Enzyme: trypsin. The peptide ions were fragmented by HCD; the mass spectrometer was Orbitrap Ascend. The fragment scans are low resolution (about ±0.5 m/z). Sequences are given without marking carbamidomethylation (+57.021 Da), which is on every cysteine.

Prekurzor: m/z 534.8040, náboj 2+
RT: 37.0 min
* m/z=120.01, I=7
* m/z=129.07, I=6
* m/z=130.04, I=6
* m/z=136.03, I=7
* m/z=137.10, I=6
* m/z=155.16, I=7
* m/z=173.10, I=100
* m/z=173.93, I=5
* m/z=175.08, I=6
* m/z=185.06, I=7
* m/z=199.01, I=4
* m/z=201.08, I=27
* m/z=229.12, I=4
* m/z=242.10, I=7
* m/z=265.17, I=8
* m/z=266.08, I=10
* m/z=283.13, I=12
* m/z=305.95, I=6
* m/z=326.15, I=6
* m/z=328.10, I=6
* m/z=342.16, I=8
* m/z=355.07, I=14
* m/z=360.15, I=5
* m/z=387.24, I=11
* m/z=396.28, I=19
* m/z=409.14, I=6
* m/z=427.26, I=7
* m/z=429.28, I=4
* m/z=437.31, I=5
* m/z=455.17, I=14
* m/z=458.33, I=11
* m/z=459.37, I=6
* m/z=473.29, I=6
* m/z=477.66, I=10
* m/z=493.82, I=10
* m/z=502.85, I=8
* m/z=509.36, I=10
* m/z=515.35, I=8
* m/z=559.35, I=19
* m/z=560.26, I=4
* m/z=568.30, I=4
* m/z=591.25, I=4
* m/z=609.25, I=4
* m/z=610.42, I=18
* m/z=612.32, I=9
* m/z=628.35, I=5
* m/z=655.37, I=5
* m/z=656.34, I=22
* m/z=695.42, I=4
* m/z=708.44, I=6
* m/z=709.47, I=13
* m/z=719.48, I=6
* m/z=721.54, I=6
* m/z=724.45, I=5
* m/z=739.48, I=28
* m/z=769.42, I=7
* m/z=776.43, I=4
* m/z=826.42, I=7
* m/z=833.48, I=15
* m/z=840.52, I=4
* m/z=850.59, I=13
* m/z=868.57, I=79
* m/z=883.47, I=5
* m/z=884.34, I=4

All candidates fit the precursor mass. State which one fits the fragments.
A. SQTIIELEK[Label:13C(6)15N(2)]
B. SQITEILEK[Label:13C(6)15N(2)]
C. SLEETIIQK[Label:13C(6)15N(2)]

Select C (SLEETIIQK[Label:13C(6)15N(2)]).

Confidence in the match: 0.99
Peak annotations: y1 = 155.16, y2 = 283.13, y3 = 396.28, y4 = 509.36, y5 = 610.42, y6 = 739.48, y7 = 868.57, b2 = 201.08, b5 = 560.26, y2-H2O = 265.17, y2-NH3 = 266.08, y6-H2O = 721.54, b6-H2O = 655.37, a2 = 173.10